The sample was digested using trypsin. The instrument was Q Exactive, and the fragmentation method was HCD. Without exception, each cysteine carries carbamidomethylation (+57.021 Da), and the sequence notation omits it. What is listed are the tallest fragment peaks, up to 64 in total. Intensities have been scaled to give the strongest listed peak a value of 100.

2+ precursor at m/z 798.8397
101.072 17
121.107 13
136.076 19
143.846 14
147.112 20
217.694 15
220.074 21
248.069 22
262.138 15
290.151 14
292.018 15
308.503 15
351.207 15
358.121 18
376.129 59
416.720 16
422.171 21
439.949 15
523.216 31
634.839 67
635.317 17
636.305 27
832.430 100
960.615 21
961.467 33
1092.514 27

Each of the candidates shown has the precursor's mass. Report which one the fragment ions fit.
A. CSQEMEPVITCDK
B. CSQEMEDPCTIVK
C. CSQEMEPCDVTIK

(A)
Ion matches (b and y): 11 for A, 7 for B and 7 for C.

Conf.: 0.99
Interpreted peaks:
y7: 832.430
b3: 376.129
y8: 961.467
y4: 523.216
y5: 636.305
y9: 1092.514
b2: 248.069
a2: 220.074
y3: 422.171
y1: 147.112
b3-H2O: 358.121
immonium Q: 101.072
y7 2+: 416.720
y2: 262.138